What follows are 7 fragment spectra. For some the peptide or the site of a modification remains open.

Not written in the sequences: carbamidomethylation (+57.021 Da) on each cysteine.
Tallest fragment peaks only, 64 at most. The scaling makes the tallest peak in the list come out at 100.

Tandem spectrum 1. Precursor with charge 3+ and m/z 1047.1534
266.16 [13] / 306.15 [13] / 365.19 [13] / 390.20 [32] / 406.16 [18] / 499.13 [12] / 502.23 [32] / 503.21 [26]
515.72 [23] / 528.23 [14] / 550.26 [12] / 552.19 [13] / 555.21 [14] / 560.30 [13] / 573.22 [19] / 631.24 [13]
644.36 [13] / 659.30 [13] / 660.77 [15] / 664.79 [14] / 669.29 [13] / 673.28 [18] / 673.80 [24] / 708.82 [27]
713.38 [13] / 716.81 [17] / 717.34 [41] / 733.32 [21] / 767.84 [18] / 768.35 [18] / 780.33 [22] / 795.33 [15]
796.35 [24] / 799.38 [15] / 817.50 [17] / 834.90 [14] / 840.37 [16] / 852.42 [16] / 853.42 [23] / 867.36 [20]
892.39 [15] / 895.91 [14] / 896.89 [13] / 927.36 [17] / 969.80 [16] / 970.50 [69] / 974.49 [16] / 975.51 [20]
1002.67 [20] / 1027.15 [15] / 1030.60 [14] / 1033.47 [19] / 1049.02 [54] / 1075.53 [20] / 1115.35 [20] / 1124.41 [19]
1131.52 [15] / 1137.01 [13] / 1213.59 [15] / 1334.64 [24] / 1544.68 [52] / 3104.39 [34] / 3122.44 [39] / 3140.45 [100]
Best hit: no confident match

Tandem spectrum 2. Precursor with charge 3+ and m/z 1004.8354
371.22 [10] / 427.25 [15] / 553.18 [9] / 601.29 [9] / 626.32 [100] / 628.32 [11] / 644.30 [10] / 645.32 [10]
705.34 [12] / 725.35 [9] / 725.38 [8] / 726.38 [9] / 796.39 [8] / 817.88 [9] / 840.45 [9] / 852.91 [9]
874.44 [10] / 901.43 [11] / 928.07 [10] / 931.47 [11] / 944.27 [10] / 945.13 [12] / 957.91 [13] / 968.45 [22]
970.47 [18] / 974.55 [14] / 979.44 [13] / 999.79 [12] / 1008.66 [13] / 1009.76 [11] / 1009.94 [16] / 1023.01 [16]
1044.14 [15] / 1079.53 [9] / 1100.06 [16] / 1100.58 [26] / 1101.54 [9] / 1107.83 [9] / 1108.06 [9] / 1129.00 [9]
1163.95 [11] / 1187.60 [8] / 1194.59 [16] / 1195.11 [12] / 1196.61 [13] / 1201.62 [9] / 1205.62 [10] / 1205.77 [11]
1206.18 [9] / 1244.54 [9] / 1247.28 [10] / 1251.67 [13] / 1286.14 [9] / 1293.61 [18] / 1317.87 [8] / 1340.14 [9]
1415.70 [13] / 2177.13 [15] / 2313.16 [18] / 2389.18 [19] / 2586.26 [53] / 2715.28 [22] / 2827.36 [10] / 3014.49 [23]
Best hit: ALLEGESNPEILIWTENIENVPQEPR with a sodium ion in place of a proton (+21.982 Da) (unlocalised)
Certainty: low
Marked peaks:
371.22 [10] ? / 427.25 [15] b4 / 553.18 [9] ? / 601.29 [9] ? / 626.32 [100] y5 / 628.32 [11] ? / 644.30 [10] ? / 645.32 [10] ?
705.34 [12] ? / 725.35 [9] ? / 725.38 [8] y6 / 726.38 [9] ? / 796.39 [8] b8-H2O / 817.88 [9] ? / 840.45 [9] ? / 852.91 [9] ?
874.44 [10] ? / 901.43 [11] ? / 928.07 [10] ? / 931.47 [11] ? / 944.27 [10] ? / 945.13 [12] ? / 957.91 [13] ? / 968.45 [22] ?
970.47 [18] ? / 974.55 [14] ? / 979.44 [13] ? / 999.79 [12] ? / 1008.66 [13] ? / 1009.76 [11] ? / 1009.94 [16] ? / 1023.01 [16] ?
1044.14 [15] ? / 1079.53 [9] ? / 1100.06 [16] y18++ / 1100.58 [26] ? / 1101.54 [9] ? / 1107.83 [9] ? / 1108.06 [9] ? / 1129.00 [9] ?
1163.95 [11] ? / 1187.60 [8] ? / 1194.59 [16] ? / 1195.11 [12] ? / 1196.61 [13] ? / 1201.62 [9] ? / 1205.62 [10] ? / 1205.77 [11] ?
1206.18 [9] ? / 1244.54 [9] ? / 1247.28 [10] ? / 1251.67 [13] ? / 1286.14 [9] ? / 1293.61 [18] y22++ / 1317.87 [8] ? / 1340.14 [9] ?
1415.70 [13] ? / 2177.13 [15] ? / 2313.16 [18] y19 / 2389.18 [19] ? / 2586.26 [53] y22 / 2715.28 [22] y23 / 2827.36 [10] ? / 3014.49 [23] ?

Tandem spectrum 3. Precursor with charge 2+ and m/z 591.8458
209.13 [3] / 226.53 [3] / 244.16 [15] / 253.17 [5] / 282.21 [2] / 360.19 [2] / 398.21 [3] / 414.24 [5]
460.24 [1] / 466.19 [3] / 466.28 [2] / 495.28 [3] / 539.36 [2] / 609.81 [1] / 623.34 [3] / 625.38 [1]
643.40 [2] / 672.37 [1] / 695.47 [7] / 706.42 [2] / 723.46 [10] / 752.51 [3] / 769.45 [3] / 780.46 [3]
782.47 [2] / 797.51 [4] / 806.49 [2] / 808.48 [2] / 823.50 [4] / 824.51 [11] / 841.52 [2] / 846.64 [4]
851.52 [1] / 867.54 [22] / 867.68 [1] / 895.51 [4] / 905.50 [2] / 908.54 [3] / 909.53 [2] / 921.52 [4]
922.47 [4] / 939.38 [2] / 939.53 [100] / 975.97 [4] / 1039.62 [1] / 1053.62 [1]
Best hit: SGIRPLVTDPK
Certainty: low
Marked peaks:
209.13 [3] ? / 226.53 [3] ? / 244.16 [15] y2 / 253.17 [5] ? / 282.21 [2] ? / 360.19 [2] ? / 398.21 [3] ? / 414.24 [5] b4
460.24 [1] y4 / 466.19 [3] ? / 466.28 [2] ? / 495.28 [3] ? / 539.36 [2] ? / 609.81 [1] ? / 623.34 [3] int PLVTDP / 625.38 [1] ?
643.40 [2] ? / 672.37 [1] ? / 695.47 [7] ? / 706.42 [2] b7-NH3 / 723.46 [10] b7 / 752.51 [3] ? / 769.45 [3] y7 / 780.46 [3] ?
782.47 [2] ? / 797.51 [4] ? / 806.49 [2] b8-H2O / 808.48 [2] ? / 823.50 [4] ? / 824.51 [11] b8 / 841.52 [2] ? / 846.64 [4] ?
851.52 [1] ? / 867.54 [22] ? / 867.68 [1] ? / 895.51 [4] ? / 905.50 [2] ? / 908.54 [3] ? / 909.53 [2] ? / 921.52 [4] b9-H2O
922.47 [4] ? / 939.38 [2] ? / 939.53 [100] b9 / 975.97 [4] ? / 1039.62 [1] ? / 1053.62 [1] ?

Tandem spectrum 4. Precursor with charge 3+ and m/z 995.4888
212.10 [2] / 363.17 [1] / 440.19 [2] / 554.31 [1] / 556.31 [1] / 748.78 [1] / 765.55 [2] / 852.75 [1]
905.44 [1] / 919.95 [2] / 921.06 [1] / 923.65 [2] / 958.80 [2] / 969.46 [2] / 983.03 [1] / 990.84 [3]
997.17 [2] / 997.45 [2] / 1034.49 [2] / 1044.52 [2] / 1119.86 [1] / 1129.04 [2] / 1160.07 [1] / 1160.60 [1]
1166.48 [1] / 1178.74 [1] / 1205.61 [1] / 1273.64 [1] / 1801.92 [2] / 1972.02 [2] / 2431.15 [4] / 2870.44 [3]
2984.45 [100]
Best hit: NPDLLNACNGLRPEISGKPFDPDSQTK selected as M+1
Certainty: very low
Also possible: NPDLLNACN(deam)GLRPEISGKPFDPDSQTK, very low
Marked peaks, assuming the first:
212.10 [2] b2 / 363.17 [1] ? / 440.19 [2] ? / 554.31 [1] ? / 556.31 [1] ? / 748.78 [1] ? / 765.55 [2] ? / 852.75 [1] ?
905.44 [1] ? / 919.95 [2] ? / 921.06 [1] ? / 923.65 [2] ? / 958.80 [2] ? / 969.46 [2] ? / 983.03 [1] ? / 990.84 [3] ?
997.17 [2] ? / 997.45 [2] ? / 1034.49 [2] y9 / 1044.52 [2] ? / 1119.86 [1] ? / 1129.04 [2] ? / 1160.07 [1] ? / 1160.60 [1] ?
1166.48 [1] ? / 1178.74 [1] ? / 1205.61 [1] ? / 1273.64 [1] ? / 1801.92 [2] y16 / 1972.02 [2] y18 / 2431.15 [4] y22 / 2870.44 [3] ?
2984.45 [100] ?

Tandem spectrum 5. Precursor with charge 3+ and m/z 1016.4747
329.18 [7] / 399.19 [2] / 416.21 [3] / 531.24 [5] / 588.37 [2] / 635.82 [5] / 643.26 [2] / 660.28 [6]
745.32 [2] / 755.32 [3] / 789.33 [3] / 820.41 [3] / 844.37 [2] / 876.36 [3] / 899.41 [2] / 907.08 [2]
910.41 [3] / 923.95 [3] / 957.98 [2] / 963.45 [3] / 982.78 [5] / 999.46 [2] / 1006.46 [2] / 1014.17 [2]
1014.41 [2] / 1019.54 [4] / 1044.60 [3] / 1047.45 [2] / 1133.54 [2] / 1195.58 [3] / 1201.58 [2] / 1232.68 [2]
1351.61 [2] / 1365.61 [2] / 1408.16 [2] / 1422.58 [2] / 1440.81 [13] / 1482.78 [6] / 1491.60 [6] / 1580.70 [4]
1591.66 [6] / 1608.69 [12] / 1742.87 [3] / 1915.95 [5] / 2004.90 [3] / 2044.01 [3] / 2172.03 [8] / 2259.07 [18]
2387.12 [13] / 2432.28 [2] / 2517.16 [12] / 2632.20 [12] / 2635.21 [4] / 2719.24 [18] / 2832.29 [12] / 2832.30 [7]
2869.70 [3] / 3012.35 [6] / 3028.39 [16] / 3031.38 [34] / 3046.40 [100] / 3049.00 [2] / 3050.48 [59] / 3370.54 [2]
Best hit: TNISDEESEQATEMLVHNAQN(deam)LMQSVK
Certainty: low
Also possible: TNISDEESEQATEMLVHNAQNLMQ(deam)SVK, very low; TNISDEESEQATEMLVHN(deam)AQNLMQSVK, very low
Marked peaks, assuming the first:
329.18 [7] b3 / 399.19 [2] b4-NH3 / 416.21 [3] b4 / 531.24 [5] b5 / 588.37 [2] ? / 635.82 [5] y11++ / 643.26 [2] b6-NH3 / 660.28 [6] b6
745.32 [2] ? / 755.32 [3] ? / 789.33 [3] b7 / 820.41 [3] y7 / 844.37 [2] ? / 876.36 [3] b8 / 899.41 [2] ? / 907.08 [2] y24+++
910.41 [3] ? / 923.95 [3] ? / 957.98 [2] y17++ / 963.45 [3] ? / 982.78 [5] y26+++ / 999.46 [2] ? / 1006.46 [2] ? / 1014.17 [2] ?
1014.41 [2] ? / 1019.54 [4] ? / 1044.60 [3] ? / 1047.45 [2] ? / 1133.54 [2] y10 / 1195.58 [3] ? / 1201.58 [2] ? / 1232.68 [2] ?
1351.61 [2] y24-NH3++ / 1365.61 [2] ? / 1408.16 [2] y25-NH3++ / 1422.58 [2] ? / 1440.81 [13] ? / 1482.78 [6] y13 / 1491.60 [6] ? / 1580.70 [4] ?
1591.66 [6] ? / 1608.69 [12] ? / 1742.87 [3] y15 / 1915.95 [5] ? / 2004.90 [3] ? / 2044.01 [3] ? / 2172.03 [8] y19 / 2259.07 [18] y20
2387.12 [13] ? / 2432.28 [2] ? / 2517.16 [12] y22 / 2632.20 [12] y23 / 2635.21 [4] ? / 2719.24 [18] y24 / 2832.29 [12] ? / 2832.30 [7] y25
2869.70 [3] ? / 3012.35 [6] ? / 3028.39 [16] ? / 3031.38 [34] ? / 3046.40 [100] ? / 3049.00 [2] ? / 3050.48 [59] ? / 3370.54 [2] ?

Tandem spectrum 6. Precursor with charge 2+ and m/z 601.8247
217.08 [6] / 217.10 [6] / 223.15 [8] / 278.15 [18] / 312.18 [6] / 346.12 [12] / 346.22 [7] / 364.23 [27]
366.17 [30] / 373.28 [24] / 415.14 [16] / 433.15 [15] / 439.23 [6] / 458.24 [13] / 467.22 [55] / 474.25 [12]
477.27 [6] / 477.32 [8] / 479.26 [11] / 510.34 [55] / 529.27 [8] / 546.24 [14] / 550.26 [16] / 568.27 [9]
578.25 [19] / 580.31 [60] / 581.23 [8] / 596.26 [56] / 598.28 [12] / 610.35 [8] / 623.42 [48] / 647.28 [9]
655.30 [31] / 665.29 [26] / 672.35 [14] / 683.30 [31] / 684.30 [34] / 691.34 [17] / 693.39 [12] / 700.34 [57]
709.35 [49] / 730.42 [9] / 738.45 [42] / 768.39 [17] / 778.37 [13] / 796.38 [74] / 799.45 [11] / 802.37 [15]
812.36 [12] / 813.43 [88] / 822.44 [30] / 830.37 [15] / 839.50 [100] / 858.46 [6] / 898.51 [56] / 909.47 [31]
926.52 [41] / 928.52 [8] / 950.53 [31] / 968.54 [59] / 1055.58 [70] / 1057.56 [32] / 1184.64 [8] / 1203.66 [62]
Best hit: FSETDIHILK
Certainty: very high
Marked peaks:
217.08 [6] ? / 217.10 [6] b2-H2O / 223.15 [8] ? / 278.15 [18] ? / 312.18 [6] ? / 346.12 [12] int ETD / 346.22 [7] ? / 364.23 [27] int IHI
366.17 [30] ? / 373.28 [24] y3 / 415.14 [16] ? / 433.15 [15] ? / 439.23 [6] ? / 458.24 [13] ? / 467.22 [55] int TDIH / 474.25 [12] ?
477.27 [6] ? / 477.32 [8] int IHIL / 479.26 [11] int DIHI / 510.34 [55] y4 / 529.27 [8] ? / 546.24 [14] ? / 550.26 [16] ? / 568.27 [9] ?
578.25 [19] ? / 580.31 [60] ? / 581.23 [8] ? / 596.26 [56] ? / 598.28 [12] ? / 610.35 [8] ? / 623.42 [48] y5 / 647.28 [9] ?
655.30 [31] ? / 665.29 [26] ? / 672.35 [14] ? / 683.30 [31] ? / 684.30 [34] ? / 691.34 [17] ? / 693.39 [12] ? / 700.34 [57] ?
709.35 [49] ? / 730.42 [9] ? / 738.45 [42] y6 / 768.39 [17] ? / 778.37 [13] ? / 796.38 [74] ? / 799.45 [11] ? / 802.37 [15] a7
812.36 [12] b7-H2O / 813.43 [88] ? / 822.44 [30] ? / 830.37 [15] b7 / 839.50 [100] y7 / 858.46 [6] ? / 898.51 [56] ? / 909.47 [31] ?
926.52 [41] ? / 928.52 [8] ? / 950.53 [31] y8-H2O / 968.54 [59] y8 / 1055.58 [70] y9 / 1057.56 [32] ? / 1184.64 [8] ? / 1203.66 [62] ?

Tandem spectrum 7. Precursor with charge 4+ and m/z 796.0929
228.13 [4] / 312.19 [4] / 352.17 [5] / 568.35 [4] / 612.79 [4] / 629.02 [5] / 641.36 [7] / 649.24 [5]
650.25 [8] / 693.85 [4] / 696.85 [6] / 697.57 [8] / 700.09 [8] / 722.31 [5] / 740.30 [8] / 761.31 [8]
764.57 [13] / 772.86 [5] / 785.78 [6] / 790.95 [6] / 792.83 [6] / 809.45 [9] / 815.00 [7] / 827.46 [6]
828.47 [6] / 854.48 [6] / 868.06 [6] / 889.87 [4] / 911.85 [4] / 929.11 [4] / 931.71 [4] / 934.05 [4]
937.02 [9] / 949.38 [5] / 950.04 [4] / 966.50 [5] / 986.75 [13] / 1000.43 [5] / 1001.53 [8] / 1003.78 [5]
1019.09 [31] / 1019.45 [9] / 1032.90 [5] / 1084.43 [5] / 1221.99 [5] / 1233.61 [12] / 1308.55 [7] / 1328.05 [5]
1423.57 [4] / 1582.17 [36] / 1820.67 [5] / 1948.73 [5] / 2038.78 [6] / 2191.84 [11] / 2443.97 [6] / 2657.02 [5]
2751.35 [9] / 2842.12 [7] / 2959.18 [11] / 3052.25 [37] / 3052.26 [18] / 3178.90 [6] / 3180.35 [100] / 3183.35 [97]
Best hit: KPITSGGVSYQDQPWHSECFVCVSCSK + a calcium ion in place of two protons (+37.947 Da) (site open)
Certainty: low
Marked peaks:
228.13 [4] ? / 312.19 [4] ? / 352.17 [5] ? / 568.35 [4] ? / 612.79 [4] ? / 629.02 [5] ? / 641.36 [7] b7 / 649.24 [5] ?
650.25 [8] y15+++ / 693.85 [4] ? / 696.85 [6] ? / 697.57 [8] ? / 700.09 [8] ? / 722.31 [5] ? / 740.30 [8] y6 / 761.31 [8] ?
764.57 [13] ? / 772.86 [5] ? / 785.78 [6] ? / 790.95 [6] ? / 792.83 [6] ? / 809.45 [9] b9-H2O / 815.00 [7] ? / 827.46 [6] b9
828.47 [6] ? / 854.48 [6] ? / 868.06 [6] ? / 889.87 [4] ? / 911.85 [4] ? / 929.11 [4] ? / 931.71 [4] ? / 934.05 [4] ?
937.02 [9] ? / 949.38 [5] ? / 950.04 [4] ? / 966.50 [5] ? / 986.75 [13] ? / 1000.43 [5] ? / 1001.53 [8] ? / 1003.78 [5] ?
1019.09 [31] ? / 1019.45 [9] ? / 1032.90 [5] ? / 1084.43 [5] ? / 1221.99 [5] ? / 1233.61 [12] b12 / 1308.55 [7] ? / 1328.05 [5] y22++
1423.57 [4] ? / 1582.17 [36] ? / 1820.67 [5] y14 / 1948.73 [5] y15 / 2038.78 [6] ? / 2191.84 [11] y17 / 2443.97 [6] ? / 2657.02 [5] ?
2751.35 [9] ? / 2842.12 [7] ? / 2959.18 [11] ? / 3052.25 [37] ? / 3052.26 [18] ? / 3178.90 [6] ? / 3180.35 [100] ? / 3183.35 [97] ?

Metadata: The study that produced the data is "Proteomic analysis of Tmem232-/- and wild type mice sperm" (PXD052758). This sample is of Mus musculus origin. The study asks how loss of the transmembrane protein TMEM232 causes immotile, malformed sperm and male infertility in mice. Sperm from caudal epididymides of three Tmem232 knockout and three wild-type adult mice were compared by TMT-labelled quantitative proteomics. Enzyme used for proteolysis: trypsin. Mass spectrometer: timsTOF Pro. Processing: isotope clusters collapsed and converted to charge 1; other peaks left as measured.